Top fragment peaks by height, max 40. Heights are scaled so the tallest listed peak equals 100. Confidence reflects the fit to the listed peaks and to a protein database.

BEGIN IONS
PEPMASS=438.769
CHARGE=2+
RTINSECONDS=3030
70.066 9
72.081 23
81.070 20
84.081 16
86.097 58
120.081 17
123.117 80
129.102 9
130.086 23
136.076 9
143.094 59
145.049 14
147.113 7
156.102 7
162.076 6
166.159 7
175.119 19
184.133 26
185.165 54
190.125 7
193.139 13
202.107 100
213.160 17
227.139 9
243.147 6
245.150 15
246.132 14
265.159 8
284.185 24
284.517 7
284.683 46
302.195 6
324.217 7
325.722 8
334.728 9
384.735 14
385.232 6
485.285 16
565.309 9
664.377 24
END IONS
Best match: LVVNYLR (probable)
Calculated monoisotopic mass: 875.5229 Da; Protein's organism: Mus musculus; Observed mass: 875.523 Da; Residues whose order the peaks leave open: L1-V2, N4-L6
Peak assignments: imm L/I 86.097, a2 185.165, y5 664.377, imm V 72.081, y1 175.119, b2 213.160, y4 565.309, imm Y 136.076

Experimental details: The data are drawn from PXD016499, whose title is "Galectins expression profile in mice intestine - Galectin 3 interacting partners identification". The sample material stems from Mus musculus. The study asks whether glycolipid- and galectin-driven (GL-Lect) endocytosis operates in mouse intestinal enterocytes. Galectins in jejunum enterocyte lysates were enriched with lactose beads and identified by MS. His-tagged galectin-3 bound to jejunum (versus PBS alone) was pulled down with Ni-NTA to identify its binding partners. Sample conditions: strain: C57BL/6; material: jejunum enterocytes. The digestion used trypsin. Method used for fragmentation: HCD.